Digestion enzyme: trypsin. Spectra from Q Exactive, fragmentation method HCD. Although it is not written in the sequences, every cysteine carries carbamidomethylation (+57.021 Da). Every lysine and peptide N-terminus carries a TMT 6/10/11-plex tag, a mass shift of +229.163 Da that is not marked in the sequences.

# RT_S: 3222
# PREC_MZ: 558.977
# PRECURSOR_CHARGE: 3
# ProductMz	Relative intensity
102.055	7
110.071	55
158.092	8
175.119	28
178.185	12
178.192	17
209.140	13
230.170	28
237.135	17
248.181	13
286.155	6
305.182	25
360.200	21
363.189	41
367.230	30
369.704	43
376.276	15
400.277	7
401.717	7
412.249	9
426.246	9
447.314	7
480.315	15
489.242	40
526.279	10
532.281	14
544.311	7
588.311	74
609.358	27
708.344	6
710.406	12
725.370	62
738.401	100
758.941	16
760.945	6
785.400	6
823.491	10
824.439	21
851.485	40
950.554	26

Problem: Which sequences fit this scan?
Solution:
1. HLEEIVHVEQGR: very strong

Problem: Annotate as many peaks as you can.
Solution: y1 = 175.119 | y3 = 360.200 | y4 = 489.242 | y5 = 588.311 | y6 = 725.370 | y6++ = 363.189 | y7 = 824.439 | b1 = 367.230 | b2 = 480.315 | b3 = 609.358 | b3++ = 305.182 | b4 = 738.401 | b4++ = 369.704 | b5 = 851.485 | b5++ = 426.246 | b6 = 950.554 | b7++ = 544.311 | y1-NH3 = 158.092 | y6-NH3 = 708.344 | a4 = 710.406 | a5 = 823.491 | VH-CO internal = 209.140 | VH internal = 237.135 | E immonium = 102.055 | H immonium = 110.071 | intact tag = 230.170

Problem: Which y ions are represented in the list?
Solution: y1, y3, y4, y5, y6 and y7.

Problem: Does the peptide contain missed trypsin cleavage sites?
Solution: No, none.

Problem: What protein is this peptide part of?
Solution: AMP deaminase 2 (AMPD2, Q01433), residues 387 to 398.